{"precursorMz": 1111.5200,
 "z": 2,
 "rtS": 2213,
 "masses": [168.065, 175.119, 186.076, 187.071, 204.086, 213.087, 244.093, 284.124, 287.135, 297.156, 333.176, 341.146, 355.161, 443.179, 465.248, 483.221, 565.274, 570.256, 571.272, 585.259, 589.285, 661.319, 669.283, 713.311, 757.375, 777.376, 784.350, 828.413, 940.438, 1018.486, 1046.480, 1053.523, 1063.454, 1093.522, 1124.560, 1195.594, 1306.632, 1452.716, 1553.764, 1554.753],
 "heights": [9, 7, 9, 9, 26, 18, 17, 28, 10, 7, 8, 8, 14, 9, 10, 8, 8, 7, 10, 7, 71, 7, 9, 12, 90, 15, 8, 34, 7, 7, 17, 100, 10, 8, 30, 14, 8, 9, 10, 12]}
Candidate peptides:
#1 GEGAPDAATEQAAPQAPAPSEEK 0.90
Mods: none
Molecular formula: C92H144N26O38
Bond coverage: 9 of 22
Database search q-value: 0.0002
Protein: Neuromodulin (GAP43, A0A6J2C9D1)
Protein positions: 115-137
Organism: Zalophus californianus
Neutral mass: 2221.025 Da
Peak assignments:
187.071 b2
213.087 PD internal
244.093 b3
284.124 APD internal
297.156 APQ internal
341.146 GAPD internal
355.161 EGAP internal
443.179 PSEE internal
465.248 PQAPA internal
571.272 y5-H2O
589.285 y5
669.283 b8
757.375 y7
777.376 y15++
828.413 y8
1018.486 y21++
1053.523 y10
1124.560 y11
1195.594 y12
1306.632 y13-NH3
1553.764 y15

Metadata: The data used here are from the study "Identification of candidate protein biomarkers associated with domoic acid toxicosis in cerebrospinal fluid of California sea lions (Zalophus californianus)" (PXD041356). The biological source of the sample is Zalophus californianus. Conditions of this sample: material: cerebrospinal fluid; setting: stranded animals in rehabilitation, collected post-mortem. Cleavage enzyme: trypsin. MS instrument: Orbitrap Fusion Lumos.